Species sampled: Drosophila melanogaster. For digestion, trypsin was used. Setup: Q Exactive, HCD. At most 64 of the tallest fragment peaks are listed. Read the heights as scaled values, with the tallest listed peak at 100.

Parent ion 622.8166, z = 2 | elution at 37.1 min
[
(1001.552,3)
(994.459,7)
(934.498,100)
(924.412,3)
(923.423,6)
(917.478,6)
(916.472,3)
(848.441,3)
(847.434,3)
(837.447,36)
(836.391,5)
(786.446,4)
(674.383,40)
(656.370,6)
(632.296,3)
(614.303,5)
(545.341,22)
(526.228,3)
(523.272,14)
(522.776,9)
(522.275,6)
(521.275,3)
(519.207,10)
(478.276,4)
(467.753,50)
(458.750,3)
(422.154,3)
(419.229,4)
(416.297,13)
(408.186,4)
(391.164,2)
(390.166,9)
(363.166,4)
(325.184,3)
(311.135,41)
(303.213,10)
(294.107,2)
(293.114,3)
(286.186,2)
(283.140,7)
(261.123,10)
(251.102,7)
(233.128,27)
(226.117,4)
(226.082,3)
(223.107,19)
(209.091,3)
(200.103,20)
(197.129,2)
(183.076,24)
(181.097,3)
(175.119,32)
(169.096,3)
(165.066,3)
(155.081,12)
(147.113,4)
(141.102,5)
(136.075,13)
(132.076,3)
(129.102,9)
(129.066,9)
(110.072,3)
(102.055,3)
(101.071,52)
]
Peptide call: [-17.0265]-QAQPYEEIKR 99%
Mods: cyclisation to pyroglutamate on the N-terminus | Chemical formula: C55H85N15O18 | Monoisotopic mass: 1243.6197 Da | Bonds covered: 8 of 9 | Source protein: tRNA (cytosine(34)-C(5))-methyltransferase (Nsun2, Q9W4M9) | Taxon: Drosophila melanogaster | Precursor neutral mass: 1243.619 Da | Residues the ladder does not order: Q1-A2
Ion assignments:
- imm Q, 101.07
- imm E, 102.06
- imm Y, 136.08
- a2, 155.08
- b2-H2O, 165.07
- y1, 175.12
- b2, 183.08
- AQ internal, 200.10
- QP internal, 226.12
- PY-CO internal, 233.13
- PY internal, 261.12
- a3, 283.14
- y2-NH3, 286.19
- YE internal, 293.11
- b3-NH3, 294.11
- y2, 303.21
- b3, 311.14
- PYE internal, 390.17
- b4-NH3, 391.16
- b4, 408.19
- y3, 416.30
- y6++, 419.23
- YEE internal, 422.15
- y7-H2O++, 458.75
- y7++, 467.75
- PYEE internal, 519.21
- y8-H2O++, 522.78
- y8-NH3++, 523.27
- y4, 545.34
- precursor-NH3++, 614.30
- PYEEI internal, 632.30
- y5-H2O, 656.37
- y5, 674.38
- y6, 837.45
- y7-NH3, 917.48
- b8-H2O, 924.41
- y7, 934.50